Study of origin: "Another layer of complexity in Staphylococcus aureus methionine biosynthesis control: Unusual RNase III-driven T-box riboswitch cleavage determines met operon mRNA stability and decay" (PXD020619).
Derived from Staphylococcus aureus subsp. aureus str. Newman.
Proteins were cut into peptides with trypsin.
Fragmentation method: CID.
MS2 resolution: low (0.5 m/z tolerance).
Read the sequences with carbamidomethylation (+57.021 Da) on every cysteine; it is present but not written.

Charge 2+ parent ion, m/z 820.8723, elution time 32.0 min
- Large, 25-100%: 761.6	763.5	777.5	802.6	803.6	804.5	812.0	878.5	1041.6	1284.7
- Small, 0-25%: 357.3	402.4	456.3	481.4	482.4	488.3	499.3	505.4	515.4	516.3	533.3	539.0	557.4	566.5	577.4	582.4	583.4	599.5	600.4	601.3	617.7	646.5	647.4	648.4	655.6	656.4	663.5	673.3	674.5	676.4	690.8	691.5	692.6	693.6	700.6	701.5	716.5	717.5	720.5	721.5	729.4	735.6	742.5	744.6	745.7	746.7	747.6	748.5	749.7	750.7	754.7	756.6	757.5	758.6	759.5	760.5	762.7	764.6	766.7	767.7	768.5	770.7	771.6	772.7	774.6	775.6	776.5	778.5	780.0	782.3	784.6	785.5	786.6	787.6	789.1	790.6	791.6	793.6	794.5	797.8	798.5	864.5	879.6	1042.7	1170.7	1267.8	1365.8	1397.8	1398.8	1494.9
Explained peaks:
720.5: y6
777.5: y7 +G
878.5: y8 +T
1041.6: y9 +Y
1170.7: y10 +E
1284.7: y11 +N
1397.8: y12 +I
600.4: b5
763.5: b6 +Y
864.5: b7 +T
1365.8: b12
1494.9: b13 +E
760.5: y7-NH3
754.7: y13-H2O(2+)
582.4: b5-H2O
735.6: a6
812.0: precursor-H2O(2+)
764.6: b6+i
778.5: y7+i
879.6: y8+i
1042.7: y9+i
1398.8: y12+i
Suggested sequence: DKINEYTGSNNEEK (99%)
Theoretical neutral mass: 1639.7326 Da
Bond coverage: 9 of 13
Species: Staphylococcus aureus